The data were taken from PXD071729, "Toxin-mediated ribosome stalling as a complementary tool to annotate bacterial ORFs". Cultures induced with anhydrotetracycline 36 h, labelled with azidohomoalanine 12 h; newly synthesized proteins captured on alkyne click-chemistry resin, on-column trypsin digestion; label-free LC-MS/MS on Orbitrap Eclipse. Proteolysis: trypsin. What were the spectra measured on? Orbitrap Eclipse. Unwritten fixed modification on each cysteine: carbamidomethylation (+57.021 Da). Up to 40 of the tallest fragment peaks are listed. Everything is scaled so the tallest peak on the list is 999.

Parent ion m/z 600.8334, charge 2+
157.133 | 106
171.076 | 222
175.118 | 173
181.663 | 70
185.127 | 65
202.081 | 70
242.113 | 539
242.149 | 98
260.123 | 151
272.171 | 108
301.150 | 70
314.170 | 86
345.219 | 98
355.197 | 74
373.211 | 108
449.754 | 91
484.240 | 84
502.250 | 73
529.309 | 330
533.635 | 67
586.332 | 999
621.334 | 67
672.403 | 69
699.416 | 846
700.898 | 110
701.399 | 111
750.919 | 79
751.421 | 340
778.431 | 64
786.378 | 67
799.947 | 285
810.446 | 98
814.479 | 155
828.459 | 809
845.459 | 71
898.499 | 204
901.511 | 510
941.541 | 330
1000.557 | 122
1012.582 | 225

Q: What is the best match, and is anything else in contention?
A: STALELGPSGIR (prob. 99%)

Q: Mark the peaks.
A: int AL-CO at 157.133, b2-H2O at 171.076, y1 at 175.118, int AL at 185.127, b3-H2O at 242.113, b3 at 260.123, int ALE at 314.170, y3 at 345.219, b4-H2O at 355.197, b4 at 373.211, b5-H2O at 484.240, b5 at 502.250, y5 at 529.309, y6 at 586.332, y7 at 699.416, y8-H2O at 810.446, y8 at 828.459, y9 at 941.541, y10 at 1012.582

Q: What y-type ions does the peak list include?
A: y1, y3, y5, y6, y7, y8, y9 and y10.

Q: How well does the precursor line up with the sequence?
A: The calculated m/z equals 600.8328; accordingly, the error equals +1.0 ppm.

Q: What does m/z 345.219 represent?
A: It is y3 at m/z 345.219: the last 3 residues (GIR), charge 1+.

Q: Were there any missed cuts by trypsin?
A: Zero missed sites.